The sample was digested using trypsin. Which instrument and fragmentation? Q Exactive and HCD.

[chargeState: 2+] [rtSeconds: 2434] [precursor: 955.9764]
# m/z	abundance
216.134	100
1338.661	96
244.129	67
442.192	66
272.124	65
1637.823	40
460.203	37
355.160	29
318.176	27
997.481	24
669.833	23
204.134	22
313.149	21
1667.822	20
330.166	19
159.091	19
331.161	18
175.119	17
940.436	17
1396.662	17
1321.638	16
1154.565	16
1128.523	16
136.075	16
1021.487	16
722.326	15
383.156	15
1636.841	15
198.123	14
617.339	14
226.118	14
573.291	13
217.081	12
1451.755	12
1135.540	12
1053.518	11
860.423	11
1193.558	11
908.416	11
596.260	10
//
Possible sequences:
* (cam)-SVSELPIMHQDWLNGK	0.75
* other	0.25
Peaks accounted for: {"216.134": "a2", "1338.661": "y11", "244.129": "b2", "442.192": "b4-H2O", "460.203": "b4", "318.176": "y3", "997.481": "y8", "669.833": "y11++", "204.134": "y2", "313.149": "b3-H2O", "1667.822": "y14", "330.166": "int(SEL)", "159.091": "immonium W", "331.161": "b3", "1321.638": "y11-NH3", "1128.523": "y9", "722.326": "int(PIMHQD)", "617.339": "y5", "226.118": "b2-H2O", "573.291": "b5", "217.081": "int(SE)", "1451.755": "y12", "860.423": "y7"}